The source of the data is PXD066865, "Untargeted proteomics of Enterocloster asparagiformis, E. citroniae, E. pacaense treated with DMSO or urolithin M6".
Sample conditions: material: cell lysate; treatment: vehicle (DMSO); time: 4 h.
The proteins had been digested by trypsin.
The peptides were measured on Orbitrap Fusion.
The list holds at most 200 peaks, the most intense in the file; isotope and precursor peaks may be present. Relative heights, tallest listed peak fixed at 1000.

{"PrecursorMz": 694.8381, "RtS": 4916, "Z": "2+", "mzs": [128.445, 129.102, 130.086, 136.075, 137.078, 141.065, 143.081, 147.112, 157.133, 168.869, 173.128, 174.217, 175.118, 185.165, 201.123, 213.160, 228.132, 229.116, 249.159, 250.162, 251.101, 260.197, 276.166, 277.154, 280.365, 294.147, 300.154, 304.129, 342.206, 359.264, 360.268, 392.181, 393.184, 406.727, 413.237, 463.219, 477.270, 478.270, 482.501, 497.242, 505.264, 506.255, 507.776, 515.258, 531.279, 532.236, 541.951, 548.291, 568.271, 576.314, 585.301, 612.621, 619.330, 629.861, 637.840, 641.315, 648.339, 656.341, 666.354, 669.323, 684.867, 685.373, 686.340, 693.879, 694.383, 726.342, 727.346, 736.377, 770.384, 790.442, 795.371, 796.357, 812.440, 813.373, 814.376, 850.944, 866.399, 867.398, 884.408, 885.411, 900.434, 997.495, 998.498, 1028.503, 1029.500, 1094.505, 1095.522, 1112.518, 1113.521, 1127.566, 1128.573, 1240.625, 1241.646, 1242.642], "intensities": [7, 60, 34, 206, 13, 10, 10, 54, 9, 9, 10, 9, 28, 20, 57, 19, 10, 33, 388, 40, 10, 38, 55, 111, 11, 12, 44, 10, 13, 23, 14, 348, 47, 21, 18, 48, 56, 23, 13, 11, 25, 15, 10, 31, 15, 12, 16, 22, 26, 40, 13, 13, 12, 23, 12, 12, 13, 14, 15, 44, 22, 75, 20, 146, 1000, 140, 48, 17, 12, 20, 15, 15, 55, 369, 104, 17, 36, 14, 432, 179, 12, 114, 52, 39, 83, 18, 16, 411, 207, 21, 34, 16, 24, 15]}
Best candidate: YIDIASGTYETR [very strong, 99%]
Chemical formula: C61H93N15O22
Precursor mass error: -0.2 ppm
Intensity explained: 60%
Bonds covered: 9 of 11
Source protein: Putative IMP cyclohydrolase (CLOSTASPAR_05887, C0D9D8)
Residues: 220-231
Neutral mass: 1387.662 Da
Stretches of unproven order: Y1-I2, Y9-E10
Peaks accounted for: 136.075 imm. Y, 137.078 imm. Y M+1, 175.118 y1+, 201.123 int ID-CO, 229.116 int ID, 249.159 a2+, 250.162 a2+ M+1, 276.166 y2+, 277.154 b2+, 300.154 int DIA, 392.181 b3+, 393.184 b3+ M+1, 413.237 int IDIA, 477.270 a4+, 478.270 a4+ M+1, 505.264 b4+, 568.271 y4+, 669.323 y5+, 726.342 y6+, 727.346 y6+ M+1, 795.371 y7-H2O+, 813.373 y7+, 814.376 y7+ M+1, 866.399 y8-H2O+, 867.398 y8-H2O+ M+1, 884.408 y8+, 885.411 y8+ M+1, 997.495 y9+, 998.498 y9+ M+1, 1094.505 y10-H2O+, 1112.518 y10+, 1113.521 y10+ M+1